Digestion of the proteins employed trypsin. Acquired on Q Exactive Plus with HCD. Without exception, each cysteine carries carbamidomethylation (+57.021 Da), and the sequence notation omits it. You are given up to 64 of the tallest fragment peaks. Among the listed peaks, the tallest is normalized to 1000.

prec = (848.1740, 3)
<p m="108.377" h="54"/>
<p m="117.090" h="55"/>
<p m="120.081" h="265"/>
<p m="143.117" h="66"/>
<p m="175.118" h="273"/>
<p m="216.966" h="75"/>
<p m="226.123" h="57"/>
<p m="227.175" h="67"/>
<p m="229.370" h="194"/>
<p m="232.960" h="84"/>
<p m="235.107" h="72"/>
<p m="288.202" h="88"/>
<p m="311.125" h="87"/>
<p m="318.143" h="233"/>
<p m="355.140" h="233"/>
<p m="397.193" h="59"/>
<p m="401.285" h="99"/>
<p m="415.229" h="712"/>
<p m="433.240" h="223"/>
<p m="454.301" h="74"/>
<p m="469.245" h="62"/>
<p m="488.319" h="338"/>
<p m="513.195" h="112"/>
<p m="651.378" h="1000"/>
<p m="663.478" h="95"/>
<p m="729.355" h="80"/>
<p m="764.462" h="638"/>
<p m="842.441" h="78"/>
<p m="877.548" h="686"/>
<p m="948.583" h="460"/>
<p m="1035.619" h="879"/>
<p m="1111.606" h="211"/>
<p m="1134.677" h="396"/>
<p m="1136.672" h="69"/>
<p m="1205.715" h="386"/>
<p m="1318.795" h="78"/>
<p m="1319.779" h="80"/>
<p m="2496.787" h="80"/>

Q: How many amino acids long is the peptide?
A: 23 residues in total.

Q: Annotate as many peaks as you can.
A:
m/z 175.118: y1
m/z 288.202: y2
m/z 401.285: y3
m/z 488.319: y4
m/z 651.378: y5
m/z 764.462: y6
m/z 877.548: y7
m/z 948.583: y8
m/z 1035.619: y9
m/z 1134.677: y10
m/z 1205.715: y11
m/z 1318.795: y12
m/z 235.107: b2
m/z 729.355: b6
m/z 842.441: b7
m/z 1111.606: b10
m/z 318.143: b3-H2O
m/z 1319.779: b12-H2O
m/z 227.175: internal-LL
m/z 120.081: Imm-F

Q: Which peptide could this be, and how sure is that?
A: FSTFFVLLVGLLAVSALLYSLLR
Confidence: 99%

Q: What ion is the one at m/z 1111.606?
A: The peak at m/z 1111.606 comes from b10, that is, the first 10 residues (FSTFFVLLVG), charge 1+.

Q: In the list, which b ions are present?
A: b2, b6, b7 and b10.

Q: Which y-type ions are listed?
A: y1, y2, y3, y4, y5, y6, y7, y8, y9, y10, y11 and y12.

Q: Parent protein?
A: Serine transporter (VC_1658, Q9KRI3), residues 395 to 417.